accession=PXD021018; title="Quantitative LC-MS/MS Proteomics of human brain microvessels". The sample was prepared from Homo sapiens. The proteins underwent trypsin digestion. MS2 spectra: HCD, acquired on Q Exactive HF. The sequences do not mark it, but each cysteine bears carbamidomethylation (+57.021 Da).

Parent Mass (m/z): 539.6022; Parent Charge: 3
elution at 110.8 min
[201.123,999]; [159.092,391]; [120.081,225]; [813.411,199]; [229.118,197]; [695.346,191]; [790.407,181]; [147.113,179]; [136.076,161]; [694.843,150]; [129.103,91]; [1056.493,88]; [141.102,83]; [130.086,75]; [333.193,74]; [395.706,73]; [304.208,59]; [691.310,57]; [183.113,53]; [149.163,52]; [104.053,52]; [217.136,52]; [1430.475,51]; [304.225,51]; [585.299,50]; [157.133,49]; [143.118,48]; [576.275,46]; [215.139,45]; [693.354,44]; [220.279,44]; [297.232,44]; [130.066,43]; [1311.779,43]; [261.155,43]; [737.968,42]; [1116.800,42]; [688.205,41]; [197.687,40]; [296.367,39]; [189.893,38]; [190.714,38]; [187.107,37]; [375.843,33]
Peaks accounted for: 147.113 -> y1+ +K, 333.193 -> y2+ +W, 576.275 -> y5+ +GGE, 691.310 -> y6+ +D, 694.843 -> y12++, 229.118 -> b2+ +DL, 813.411 -> b7+, 129.103 -> y1-H2O+, 130.086 -> y1-NH3+, 201.123 -> a2+, 159.092 -> immonium W, 695.346 -> y12++ isotope
Assignment: DLAIRDELDGGEWK
Confidence: fairly confident, 90%
Mods: none
Molecular formula: C70H109N19O25
Error: +0.4 ppm
Bond coverage: 6 of 13
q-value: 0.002
From protein: Integrin alpha-7 (ITGA7, Q13683)
Location: 169-182
Species: Homo sapiens
Stretches of unproven order: D1-L2, A3-E7, G10-E12